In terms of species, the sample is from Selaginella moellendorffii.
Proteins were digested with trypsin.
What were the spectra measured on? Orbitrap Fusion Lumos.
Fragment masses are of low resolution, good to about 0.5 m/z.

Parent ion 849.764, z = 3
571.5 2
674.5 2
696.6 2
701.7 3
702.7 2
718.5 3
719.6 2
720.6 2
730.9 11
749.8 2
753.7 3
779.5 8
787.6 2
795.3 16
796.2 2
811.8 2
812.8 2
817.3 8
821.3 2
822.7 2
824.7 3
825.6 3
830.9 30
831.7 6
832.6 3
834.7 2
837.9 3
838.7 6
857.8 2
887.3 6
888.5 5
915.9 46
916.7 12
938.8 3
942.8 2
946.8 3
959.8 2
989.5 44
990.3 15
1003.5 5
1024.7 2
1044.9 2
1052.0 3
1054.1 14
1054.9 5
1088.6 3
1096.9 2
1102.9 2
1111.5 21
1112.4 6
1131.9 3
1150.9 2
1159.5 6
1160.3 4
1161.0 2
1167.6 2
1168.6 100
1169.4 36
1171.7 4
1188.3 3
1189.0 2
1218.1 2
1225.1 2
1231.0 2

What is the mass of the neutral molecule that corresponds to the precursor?
With 1.00728 as the proton mass, (m/z − 1.00728) × 3 = 2546.270 Da.

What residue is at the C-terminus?
The residue is lysine (K).

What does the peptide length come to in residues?
It contains 24 residues.

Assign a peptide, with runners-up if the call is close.
1. VINDEFGLAEGLMTTVHATTATQK: near certain

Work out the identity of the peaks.
m/z 915.9: y18++
m/z 989.5: y19++
m/z 830.9: y16++
m/z 1111.5: y21++
m/z 795.3: y15++
m/z 730.9: y14++
m/z 779.5: y22+++
m/z 1088.6: b10

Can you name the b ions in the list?
b10.

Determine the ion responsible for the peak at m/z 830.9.
The peak at m/z 830.9 is assigned to y16++, which represents the last 16 residues (AEGLMTTVHATTATQK), charge 2+.

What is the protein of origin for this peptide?
glyceraldehyde-3-phosphate dehydrogenase (phosphorylating) (SELMODRAFT_439282, D8R3A6), residues 288 to 311.